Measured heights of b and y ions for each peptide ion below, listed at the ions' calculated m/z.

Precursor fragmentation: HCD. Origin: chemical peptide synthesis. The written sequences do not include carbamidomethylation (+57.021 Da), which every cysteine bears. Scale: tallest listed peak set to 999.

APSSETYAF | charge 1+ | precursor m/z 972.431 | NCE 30
169.097 529 b_2
237.123 529 y_2
256.129 460 b_3
343.161 320 b_4
472.204 999 b_5
501.234 110 y_4
573.251 739 b_6
736.315 819 b_7
807.352 390 b_8
901.394 100 y_8

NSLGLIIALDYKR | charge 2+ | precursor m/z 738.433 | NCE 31
175.119 180 y_1
202.082 250 b_2
303.214 30 y_2
315.166 240 b_3
372.188 370 b_4
439.758 20 y_7^2
466.277 190 y_3
485.272 220 b_5
496.300 30 y_8^2
552.842 40 y_9^2
581.304 170 y_4
598.356 100 b_6
637.895 110 y_11^2
681.411 40 y_12^2
694.388 230 y_5
711.440 20 b_7
765.425 589 y_6
782.477 20 b_8
878.509 999 y_7
991.594 649 y_8
1104.678 160 y_9
1161.699 629 y_10
1274.783 70 y_11

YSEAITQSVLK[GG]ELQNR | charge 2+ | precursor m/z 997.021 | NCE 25
175.119 130 y_1
251.103 110 b_2
289.162 290 y_2
380.145 140 b_3
417.220 380 y_3
451.182 679 b_4
530.305 270 y_4
564.266 360 b_5
659.347 539 y_5
715.392 140 y_11^2
771.934 150 y_12^2
793.373 110 b_7
807.452 310 y_13^2
871.973 210 y_14^2
880.405 120 b_8
901.485 709 y_6
979.473 330 b_9
1014.569 699 y_7
1092.557 130 b_10
1113.637 340 y_8
1200.670 729 y_9
1328.728 320 y_10
1334.695 220 b_11
1429.776 999 y_11
1542.860 110 y_12

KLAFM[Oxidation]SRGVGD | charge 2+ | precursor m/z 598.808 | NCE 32
134.045 49 y_1
191.066 146 y_2
242.186 341 b_2
313.223 195 b_3
425.734 49 b_7^2
442.700 73 y_8^2
454.245 49 b_8^2
460.292 73 b_4
478.219 24 y_9^2
503.257 73 y_5
503.779 171 b_9^2
532.289 98 b_10^2
534.761 49 y_10^2
590.289 634 y_6
607.327 24 b_5
737.325 195 y_7
884.393 292 y_8
955.430 999 y_9
1068.514 390 y_10

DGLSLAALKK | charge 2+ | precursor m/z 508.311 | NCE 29
147.113 90 y_1
173.056 80 b_2
275.208 100 y_2
286.140 190 b_3
365.745 90 y_7^2
373.172 110 b_4
388.292 50 y_3
422.287 170 y_8^2
450.797 250 y_9^2
459.329 110 y_4
486.256 20 b_5
530.366 300 y_5
557.293 20 b_6
628.330 30 b_7
643.450 280 y_6
730.482 999 y_7
741.414 10 b_8
843.566 50 y_8